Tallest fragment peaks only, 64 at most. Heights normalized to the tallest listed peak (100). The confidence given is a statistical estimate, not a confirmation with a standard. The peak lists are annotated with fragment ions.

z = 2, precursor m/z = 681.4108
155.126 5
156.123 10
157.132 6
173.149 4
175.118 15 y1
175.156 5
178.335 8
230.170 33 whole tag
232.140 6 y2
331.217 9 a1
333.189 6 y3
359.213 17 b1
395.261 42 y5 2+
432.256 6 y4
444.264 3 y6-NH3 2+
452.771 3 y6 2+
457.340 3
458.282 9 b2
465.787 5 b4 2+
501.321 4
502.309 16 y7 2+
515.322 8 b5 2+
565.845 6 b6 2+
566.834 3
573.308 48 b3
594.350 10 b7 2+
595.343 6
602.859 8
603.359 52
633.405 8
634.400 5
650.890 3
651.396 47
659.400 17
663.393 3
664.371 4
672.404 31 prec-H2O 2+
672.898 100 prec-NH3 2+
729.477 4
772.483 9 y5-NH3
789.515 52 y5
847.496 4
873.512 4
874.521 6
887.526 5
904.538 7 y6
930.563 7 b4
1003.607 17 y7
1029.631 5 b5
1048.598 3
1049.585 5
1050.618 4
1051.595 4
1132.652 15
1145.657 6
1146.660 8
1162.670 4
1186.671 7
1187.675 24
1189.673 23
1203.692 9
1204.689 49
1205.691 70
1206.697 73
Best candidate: (tmt)-EVDK(tmt)VTGR - almost certain
Modifications: a TMT 6/10/11-plex tag on the N-terminus and a TMT 6/10/11-plex tag on K4; Theoretical neutral mass: 1360.8080 Da; Precursor mass error: -0.7 ppm; Matched intensity: 47%; Protein: Small ribosomal subunit protein eS21 (RPS21, P63220); Protein positions: 38-45; Observed mass: 1360.807 Da

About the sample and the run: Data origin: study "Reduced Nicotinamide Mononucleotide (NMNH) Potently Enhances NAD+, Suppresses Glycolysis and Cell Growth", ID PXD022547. Origin (species): Homo sapiens. The sample: material: cultured cells. Protease: trypsin. Instrument: Orbitrap Fusion Lumos (fragmentation by HCD).